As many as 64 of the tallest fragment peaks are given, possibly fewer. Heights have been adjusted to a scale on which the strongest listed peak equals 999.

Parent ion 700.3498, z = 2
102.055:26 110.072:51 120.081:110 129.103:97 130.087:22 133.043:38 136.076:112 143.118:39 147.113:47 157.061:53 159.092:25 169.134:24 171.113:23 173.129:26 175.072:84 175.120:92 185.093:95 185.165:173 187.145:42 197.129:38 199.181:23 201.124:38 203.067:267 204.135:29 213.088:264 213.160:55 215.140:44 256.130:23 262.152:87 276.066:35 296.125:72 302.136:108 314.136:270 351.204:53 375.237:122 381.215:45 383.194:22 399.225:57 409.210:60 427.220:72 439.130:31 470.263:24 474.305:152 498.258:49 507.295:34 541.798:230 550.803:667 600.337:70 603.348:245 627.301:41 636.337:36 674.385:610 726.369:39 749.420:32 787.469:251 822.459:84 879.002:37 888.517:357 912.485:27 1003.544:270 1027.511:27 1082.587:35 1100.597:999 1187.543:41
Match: LVC(cam)DYIEGVFGK
Est. probability: 90%
Next best: none in contention
Modified residues: carbamidomethylation on C3
Monoisotopic mass: 1398.6853 Da
Share of listed intensity explained: 13%
Bonds covered: 9 of 11
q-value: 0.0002
Order not shown by the fragments: L1-V2, G8-V9
Fragment assignments: imm(E) 102.055 | imm(F) 120.081 | y1-H2O 129.103 | y1-NH3 130.087 | imm(C(cam)) 133.043 | imm(Y) 136.076 | y1 147.113 | a2 185.165 | y2 204.135 | b2 213.160 | y3 351.204 | y5 507.295 | y6 636.337 | y7 749.420 | y8 912.485 | y9 1027.511 | y10 1187.543

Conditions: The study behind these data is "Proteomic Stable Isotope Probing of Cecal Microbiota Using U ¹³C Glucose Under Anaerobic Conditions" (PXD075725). Experimental condition: organism: mouse cecal microbiota; treatment: 100% U-13C glucose labelling; medium: deoxygenated M9 medium with 0.3 g/L sodium thioglycolate; setting: anaerobic incubation. Enzymatic digestion was performed using trypsin. Measured on Orbitrap Fusion Lumos (HCD).